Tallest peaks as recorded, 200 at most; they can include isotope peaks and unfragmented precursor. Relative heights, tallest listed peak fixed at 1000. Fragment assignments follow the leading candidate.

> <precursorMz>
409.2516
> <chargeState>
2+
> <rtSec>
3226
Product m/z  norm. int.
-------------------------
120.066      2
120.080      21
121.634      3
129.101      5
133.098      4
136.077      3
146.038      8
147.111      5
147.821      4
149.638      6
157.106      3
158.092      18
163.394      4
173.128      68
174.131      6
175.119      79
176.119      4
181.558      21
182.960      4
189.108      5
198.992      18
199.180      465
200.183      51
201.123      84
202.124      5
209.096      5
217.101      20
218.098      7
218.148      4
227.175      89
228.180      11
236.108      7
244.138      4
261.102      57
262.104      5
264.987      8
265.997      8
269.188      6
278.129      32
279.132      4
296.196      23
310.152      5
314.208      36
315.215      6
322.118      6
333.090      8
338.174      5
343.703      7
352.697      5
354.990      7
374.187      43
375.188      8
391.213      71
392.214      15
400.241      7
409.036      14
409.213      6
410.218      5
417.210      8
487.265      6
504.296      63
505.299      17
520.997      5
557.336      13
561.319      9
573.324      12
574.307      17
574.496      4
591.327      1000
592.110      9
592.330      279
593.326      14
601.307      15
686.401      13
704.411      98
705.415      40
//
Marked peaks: 591.327 y5, 199.180 a2, 592.330 y5 isotope, 704.411 y6, 227.175 b2, 201.123 internal IS, 175.119 y1, 391.213 y3, 173.128 internal IS-28, 504.296 y4, 261.102 y2-17, 200.183 a2 isotope, 374.187 y3-17, 705.415 y6 isotope, 314.208 b3, 278.129 y2, 296.196 b3-18, 217.101 internal IC, 158.092 y1-17, 574.307 y5-17, 505.299 y4 isotope, 392.214 y3 isotope, 686.401 y6-18, 573.324 y5-18, 228.180 b2 isotope, 375.188 y3-17 isotope, 400.241 prec-18^2, 343.703 y6-18^2, 174.131 internal IS-28 isotope, 487.265 y4-17, 262.104 y2-17 isotope, 189.108 internal IC-28, 244.138 y4-17^2, 279.132 y2 isotope
Proposed peptides: {"LISLICR": "99%"}
Elemental formula: C36H68N10O9S; Monoisotopic mass: 816.4891 Da; Precursor mass error: -0.6 ppm; Bond coverage: 6 of 6; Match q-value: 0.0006; Protein match: Podocalyxin (PODXL, O00592); Residues: 376-382; Measured neutral mass: 816.489 Da

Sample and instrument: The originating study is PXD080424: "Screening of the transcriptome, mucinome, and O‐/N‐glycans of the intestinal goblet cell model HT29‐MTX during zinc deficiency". organism=Homo sapiens. Digest: trypsin. Acquired on Orbitrap Eclipse with HCD.